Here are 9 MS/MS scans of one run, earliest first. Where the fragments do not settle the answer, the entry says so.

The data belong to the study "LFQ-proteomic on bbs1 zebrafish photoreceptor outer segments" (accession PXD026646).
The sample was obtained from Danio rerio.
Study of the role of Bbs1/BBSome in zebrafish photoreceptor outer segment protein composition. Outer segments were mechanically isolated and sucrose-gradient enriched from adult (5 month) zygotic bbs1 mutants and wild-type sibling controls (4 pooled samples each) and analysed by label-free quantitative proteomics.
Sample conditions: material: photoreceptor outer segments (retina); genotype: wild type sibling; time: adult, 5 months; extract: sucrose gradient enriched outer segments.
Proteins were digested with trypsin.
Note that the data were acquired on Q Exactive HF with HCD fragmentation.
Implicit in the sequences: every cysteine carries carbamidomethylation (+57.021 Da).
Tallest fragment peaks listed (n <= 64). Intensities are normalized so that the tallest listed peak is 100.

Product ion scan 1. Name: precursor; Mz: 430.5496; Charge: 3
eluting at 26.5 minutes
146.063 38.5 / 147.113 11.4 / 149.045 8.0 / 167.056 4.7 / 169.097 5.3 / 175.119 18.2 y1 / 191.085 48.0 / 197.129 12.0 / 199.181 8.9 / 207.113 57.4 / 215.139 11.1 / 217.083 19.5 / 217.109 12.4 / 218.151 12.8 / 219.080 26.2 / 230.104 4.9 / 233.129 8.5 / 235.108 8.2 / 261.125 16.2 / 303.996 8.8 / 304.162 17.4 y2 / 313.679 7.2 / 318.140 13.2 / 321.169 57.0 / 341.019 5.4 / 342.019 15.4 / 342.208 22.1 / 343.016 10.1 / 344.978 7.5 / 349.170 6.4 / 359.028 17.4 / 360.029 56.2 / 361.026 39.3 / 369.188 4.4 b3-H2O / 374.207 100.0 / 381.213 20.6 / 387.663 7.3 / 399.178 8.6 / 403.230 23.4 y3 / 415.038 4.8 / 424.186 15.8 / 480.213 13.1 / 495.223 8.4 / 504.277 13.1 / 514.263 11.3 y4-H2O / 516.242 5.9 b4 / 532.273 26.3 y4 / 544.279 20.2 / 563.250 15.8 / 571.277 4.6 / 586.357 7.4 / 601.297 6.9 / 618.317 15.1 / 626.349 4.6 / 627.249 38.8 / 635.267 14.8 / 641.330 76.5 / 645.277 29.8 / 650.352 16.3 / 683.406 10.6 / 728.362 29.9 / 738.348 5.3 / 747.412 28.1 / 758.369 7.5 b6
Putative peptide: ERTEELEVER
Assignment confidence: very likely, 90%
PTMs: none | Backbone bonds with an ion: 5 of 9 | Measured neutral mass: 1288.627 Da | Residues the ladder does not order: E1-E4, E5-L6
Probable co-eluting peptide: MSPYYAK, charge 2, m/z 430.20; its peaks: y1 147.113, y2 218.151, b2 219.080, y3 381.213, y4 544.279, y5 641.330, y6 728.362

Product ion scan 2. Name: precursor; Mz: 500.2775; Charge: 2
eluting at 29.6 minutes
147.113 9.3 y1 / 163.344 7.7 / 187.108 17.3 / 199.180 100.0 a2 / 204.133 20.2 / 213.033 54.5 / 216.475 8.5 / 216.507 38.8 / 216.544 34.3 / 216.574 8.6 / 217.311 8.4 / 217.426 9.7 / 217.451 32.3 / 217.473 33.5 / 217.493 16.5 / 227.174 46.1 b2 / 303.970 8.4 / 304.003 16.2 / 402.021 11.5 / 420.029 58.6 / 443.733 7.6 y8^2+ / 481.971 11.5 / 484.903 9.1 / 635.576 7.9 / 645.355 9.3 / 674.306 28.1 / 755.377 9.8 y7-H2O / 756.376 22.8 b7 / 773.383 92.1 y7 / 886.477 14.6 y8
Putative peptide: LLESAQNPK
Assignment confidence: toss-up, 40%
Measured neutral mass: 998.540 Da

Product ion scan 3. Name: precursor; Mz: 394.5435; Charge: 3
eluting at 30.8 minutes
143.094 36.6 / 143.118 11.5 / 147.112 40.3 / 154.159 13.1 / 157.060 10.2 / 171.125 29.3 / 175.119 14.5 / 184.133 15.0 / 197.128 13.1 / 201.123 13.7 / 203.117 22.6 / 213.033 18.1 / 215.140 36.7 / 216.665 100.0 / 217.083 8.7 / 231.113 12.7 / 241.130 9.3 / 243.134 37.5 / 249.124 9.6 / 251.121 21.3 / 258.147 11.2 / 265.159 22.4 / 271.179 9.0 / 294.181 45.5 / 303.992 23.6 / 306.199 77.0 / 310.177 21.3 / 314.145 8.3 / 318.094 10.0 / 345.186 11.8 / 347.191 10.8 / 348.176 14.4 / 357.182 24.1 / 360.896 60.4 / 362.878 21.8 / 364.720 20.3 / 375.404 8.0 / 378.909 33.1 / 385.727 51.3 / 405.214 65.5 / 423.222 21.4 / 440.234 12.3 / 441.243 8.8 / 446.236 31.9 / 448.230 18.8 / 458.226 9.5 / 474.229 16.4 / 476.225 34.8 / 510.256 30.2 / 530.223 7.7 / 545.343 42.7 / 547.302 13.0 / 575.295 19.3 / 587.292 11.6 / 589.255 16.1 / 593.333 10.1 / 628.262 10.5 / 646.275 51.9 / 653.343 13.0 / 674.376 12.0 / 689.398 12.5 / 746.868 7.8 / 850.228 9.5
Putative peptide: no reliable match
Measured neutral mass: 1180.609 Da

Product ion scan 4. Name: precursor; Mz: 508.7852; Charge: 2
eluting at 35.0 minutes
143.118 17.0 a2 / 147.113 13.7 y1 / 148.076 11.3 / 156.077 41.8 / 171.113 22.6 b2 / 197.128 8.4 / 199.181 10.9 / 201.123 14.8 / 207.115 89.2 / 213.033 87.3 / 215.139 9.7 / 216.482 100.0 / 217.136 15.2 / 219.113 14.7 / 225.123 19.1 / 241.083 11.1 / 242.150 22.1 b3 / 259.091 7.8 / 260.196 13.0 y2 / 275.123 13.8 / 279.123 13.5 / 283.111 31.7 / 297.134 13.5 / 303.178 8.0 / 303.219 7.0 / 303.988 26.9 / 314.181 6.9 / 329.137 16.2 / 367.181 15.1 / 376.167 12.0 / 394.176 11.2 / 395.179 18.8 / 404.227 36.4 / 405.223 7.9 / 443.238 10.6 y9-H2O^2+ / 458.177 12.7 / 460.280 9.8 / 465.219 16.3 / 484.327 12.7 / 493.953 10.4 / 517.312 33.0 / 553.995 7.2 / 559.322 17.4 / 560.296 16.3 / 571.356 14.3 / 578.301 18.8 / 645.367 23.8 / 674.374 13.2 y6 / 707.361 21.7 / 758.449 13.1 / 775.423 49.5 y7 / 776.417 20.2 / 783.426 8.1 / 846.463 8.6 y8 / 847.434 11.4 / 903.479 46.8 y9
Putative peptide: IGATGVEEIK
Assignment confidence: toss-up, 50%
Close rivals: LQSEVAELK [toss-up, 40%]
More than one peptide fits the precursor and some of the fragments.
Measured neutral mass: 1015.556 Da

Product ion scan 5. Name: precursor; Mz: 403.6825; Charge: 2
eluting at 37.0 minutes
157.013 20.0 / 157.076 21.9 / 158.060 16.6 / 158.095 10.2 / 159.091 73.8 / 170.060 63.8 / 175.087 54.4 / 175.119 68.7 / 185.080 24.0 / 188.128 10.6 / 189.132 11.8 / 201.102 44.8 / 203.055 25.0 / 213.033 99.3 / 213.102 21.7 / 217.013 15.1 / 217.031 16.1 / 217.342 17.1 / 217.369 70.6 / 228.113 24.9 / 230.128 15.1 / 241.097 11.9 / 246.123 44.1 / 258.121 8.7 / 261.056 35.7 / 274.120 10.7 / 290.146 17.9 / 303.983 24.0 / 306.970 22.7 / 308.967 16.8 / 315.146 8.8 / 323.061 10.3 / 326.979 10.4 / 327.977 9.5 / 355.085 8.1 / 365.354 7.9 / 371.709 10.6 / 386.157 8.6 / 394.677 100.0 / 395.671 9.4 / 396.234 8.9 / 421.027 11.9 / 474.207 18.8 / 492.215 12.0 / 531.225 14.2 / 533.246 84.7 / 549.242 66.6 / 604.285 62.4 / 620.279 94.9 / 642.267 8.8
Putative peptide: no peptide assigned
Measured neutral mass: 805.350 Da

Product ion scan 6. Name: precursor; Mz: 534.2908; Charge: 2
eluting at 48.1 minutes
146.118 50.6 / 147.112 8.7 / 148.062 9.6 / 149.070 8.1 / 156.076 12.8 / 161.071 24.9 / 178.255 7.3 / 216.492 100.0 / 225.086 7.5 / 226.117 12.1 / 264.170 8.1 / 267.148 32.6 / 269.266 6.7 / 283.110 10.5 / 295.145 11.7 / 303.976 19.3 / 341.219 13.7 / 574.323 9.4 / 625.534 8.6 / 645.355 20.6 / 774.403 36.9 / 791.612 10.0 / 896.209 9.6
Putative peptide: no reliable match
Measured neutral mass: 1066.567 Da

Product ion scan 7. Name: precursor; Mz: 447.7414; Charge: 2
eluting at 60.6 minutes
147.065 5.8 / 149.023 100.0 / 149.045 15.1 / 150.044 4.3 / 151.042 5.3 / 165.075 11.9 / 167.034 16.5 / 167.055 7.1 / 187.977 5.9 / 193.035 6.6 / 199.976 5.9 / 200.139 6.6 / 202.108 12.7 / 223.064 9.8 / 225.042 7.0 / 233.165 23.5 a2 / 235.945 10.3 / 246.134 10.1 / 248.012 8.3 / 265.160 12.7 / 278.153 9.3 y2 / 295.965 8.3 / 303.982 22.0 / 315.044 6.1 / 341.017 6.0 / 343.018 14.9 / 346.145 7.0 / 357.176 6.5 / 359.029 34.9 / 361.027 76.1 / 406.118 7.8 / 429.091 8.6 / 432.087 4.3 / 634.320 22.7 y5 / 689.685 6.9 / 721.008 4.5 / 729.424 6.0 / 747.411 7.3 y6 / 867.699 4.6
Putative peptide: FINIEMK
Assignment confidence: toss-up, 60%
Measured neutral mass: 893.468 Da

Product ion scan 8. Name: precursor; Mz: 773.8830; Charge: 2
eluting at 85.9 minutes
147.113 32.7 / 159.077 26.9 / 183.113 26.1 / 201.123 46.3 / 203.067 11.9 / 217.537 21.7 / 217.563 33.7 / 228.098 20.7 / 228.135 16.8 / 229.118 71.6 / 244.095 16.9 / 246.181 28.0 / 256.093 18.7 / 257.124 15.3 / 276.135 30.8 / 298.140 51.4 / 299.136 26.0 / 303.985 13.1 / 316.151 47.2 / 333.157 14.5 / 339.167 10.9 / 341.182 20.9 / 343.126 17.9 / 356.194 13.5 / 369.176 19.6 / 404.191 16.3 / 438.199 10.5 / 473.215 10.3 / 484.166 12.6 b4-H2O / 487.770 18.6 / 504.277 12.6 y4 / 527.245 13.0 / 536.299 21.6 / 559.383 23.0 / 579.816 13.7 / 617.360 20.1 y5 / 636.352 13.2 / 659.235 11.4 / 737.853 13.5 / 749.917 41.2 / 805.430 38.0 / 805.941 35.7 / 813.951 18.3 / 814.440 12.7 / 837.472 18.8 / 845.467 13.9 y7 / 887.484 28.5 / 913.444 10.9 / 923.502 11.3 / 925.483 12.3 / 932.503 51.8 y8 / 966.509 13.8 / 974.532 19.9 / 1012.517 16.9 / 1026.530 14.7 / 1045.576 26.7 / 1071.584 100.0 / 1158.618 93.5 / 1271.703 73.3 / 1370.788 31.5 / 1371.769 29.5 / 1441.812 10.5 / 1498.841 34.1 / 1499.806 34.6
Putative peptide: EEDQLSDILTEVR
Assignment confidence: very likely, 85%
PTMs: none | Backbone bonds with an ion: 4 of 12 | Measured neutral mass: 1545.751 Da | Residues the ladder does not order: E1-L5, D7-I8, T10-R13
Probable co-eluting peptide: LDSASAFQGAVISPHYDSLLVK, charge 3, m/z 773.41; its peaks: y1 147.113, b2 229.118, y2 246.181, b3 316.151, y5 559.383, y7 837.472, y8 974.532, y9 1071.584, y10 1158.618, y11 1271.703

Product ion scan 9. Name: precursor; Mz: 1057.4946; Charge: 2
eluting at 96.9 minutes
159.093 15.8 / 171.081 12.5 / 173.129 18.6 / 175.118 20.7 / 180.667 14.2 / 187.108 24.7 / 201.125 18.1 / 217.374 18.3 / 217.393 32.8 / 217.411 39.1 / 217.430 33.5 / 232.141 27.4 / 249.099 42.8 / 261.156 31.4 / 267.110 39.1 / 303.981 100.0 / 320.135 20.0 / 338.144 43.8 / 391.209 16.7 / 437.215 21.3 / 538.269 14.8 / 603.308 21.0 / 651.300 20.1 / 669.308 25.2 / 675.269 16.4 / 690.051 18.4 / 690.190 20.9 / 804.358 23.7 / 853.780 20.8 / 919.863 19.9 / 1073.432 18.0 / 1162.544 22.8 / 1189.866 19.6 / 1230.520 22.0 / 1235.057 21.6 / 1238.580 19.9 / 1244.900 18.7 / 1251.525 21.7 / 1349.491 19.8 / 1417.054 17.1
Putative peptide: no reliable match
Measured neutral mass: 2112.975 Da